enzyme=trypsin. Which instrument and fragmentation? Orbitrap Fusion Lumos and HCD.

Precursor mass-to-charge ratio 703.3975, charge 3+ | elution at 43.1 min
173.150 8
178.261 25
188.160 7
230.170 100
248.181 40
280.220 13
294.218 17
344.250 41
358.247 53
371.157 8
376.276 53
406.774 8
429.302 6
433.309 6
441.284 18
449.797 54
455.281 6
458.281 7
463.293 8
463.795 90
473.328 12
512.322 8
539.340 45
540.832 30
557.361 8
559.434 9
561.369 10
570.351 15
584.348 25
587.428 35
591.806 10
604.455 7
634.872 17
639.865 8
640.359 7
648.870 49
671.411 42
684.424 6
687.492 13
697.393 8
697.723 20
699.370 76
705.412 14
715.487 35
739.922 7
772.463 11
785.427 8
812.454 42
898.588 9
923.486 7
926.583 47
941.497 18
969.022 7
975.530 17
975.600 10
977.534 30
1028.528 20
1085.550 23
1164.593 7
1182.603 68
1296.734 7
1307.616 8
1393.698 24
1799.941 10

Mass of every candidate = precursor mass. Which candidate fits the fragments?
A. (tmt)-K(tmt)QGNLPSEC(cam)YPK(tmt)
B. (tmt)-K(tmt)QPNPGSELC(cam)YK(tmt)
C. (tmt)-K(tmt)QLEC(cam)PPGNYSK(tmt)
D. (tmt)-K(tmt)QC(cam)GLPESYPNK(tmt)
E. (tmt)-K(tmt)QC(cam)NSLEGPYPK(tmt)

Option B: (tmt)-K(tmt)QPNPGSELC(cam)YK(tmt). Matched b and y ion counts: 7 for A, 24 for B, 6 for C, 6 for D and 7 for E.

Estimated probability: 0.99
What each peak is:
m/z 230.170: tag ion
m/z 294.218: b1²⁺
m/z 358.247: b2²⁺
m/z 371.157: int(PGSE)
m/z 376.276: y1
m/z 406.774: b3²⁺
m/z 455.281: b4-NH3²⁺
m/z 463.795: b4²⁺
m/z 512.322: b5²⁺
m/z 539.340: y2
m/z 540.832: b6²⁺
m/z 559.434: a1
m/z 584.348: b7²⁺
m/z 587.428: b1
m/z 591.806: y8²⁺
m/z 639.865: b8-H2O²⁺
m/z 640.359: b8-NH3²⁺
m/z 648.870: b8²⁺
m/z 687.492: a2
m/z 697.393: precursor-H2O³⁺
m/z 697.723: precursor-NH3³⁺
m/z 699.370: y3
m/z 705.412: b9²⁺
m/z 715.487: b2
m/z 785.427: b10²⁺
m/z 812.454: y4
m/z 898.588: a4
m/z 923.486: y5-H2O
m/z 926.583: b4
m/z 941.497: y5
m/z 1028.528: y6
m/z 1085.550: y7
m/z 1164.593: y8-H2O
m/z 1182.603: y8
m/z 1296.734: b8
m/z 1393.698: y10